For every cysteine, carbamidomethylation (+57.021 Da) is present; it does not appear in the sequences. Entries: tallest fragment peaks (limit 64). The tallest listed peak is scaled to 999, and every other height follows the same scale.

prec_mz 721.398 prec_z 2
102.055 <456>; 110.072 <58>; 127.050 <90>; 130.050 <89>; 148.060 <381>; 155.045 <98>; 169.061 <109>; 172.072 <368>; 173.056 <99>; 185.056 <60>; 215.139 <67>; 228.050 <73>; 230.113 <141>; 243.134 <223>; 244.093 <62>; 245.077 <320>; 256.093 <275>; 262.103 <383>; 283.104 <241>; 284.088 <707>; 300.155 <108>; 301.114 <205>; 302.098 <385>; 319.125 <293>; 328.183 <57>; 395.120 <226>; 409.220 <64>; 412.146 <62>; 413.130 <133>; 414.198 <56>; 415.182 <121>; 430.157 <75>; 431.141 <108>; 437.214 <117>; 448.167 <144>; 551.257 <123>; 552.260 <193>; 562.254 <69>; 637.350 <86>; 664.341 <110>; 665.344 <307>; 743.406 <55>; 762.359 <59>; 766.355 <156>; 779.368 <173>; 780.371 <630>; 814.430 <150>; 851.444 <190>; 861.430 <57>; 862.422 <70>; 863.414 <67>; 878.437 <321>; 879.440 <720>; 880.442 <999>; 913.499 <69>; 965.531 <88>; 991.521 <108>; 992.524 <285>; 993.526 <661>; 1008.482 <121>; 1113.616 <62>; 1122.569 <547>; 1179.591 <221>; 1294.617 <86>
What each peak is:
814.430	y7
913.499	y8
1113.616	y10
230.113	b2
102.055	imm E
Top candidate: TQVTVVPAELEQK
Match probability: 0.90
Molecular formula: C63H108N16O22
Monoisotopic mass: 1440.7824 Da
Bond coverage: 4 of 12
Neutral mass: 1440.781 Da

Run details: organism=Nicotiana benthamiana. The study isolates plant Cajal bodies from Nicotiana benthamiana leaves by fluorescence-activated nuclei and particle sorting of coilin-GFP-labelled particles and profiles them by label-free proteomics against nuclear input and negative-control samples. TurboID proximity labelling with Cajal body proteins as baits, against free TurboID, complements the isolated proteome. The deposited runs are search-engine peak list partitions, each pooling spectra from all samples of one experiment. Sample conditions: material: leaf; extract: streptavidin-enriched biotinylated proteins; treatment: biotin labelling; method: Q Exactive HF, top7; pooled peak list. Protein cleavage by trypsin. Peaks come from MaxQuant's processed lists, in which most multiply charged fragments are given as 1+.